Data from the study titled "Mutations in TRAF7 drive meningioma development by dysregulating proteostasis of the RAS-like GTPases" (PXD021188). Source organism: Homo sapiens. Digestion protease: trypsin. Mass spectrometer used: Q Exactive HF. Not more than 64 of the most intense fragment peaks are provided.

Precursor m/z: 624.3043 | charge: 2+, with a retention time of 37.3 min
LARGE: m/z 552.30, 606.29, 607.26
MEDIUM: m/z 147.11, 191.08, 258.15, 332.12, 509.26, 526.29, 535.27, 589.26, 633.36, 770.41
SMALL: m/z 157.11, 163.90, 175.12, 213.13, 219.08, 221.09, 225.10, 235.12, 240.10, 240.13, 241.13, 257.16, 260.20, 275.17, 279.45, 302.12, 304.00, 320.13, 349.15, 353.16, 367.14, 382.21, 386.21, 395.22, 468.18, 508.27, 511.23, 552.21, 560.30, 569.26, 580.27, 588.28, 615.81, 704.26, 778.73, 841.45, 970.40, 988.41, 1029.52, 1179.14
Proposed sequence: SMTSAHGSASALK - 99%
Modifications: none
Chemical formula: C50H86N16O19S
Precursor mass error: -2.8 ppm
Bond coverage: 7 of 12
Species: Homo sapiens
Neutral mass: 1246.594 Da
Order taken from the database: S1-M2, G7-A11
Fragment ions: y1 = 147.11; y2 = 260.20; y7 = 633.36; y8 = 770.41; y9 = 841.45; y11 = 1029.52; b2 = 219.08; b3 = 320.13; b11 = 988.41; b3-H2O = 302.12; b11-H2O = 970.40; a2 = 191.08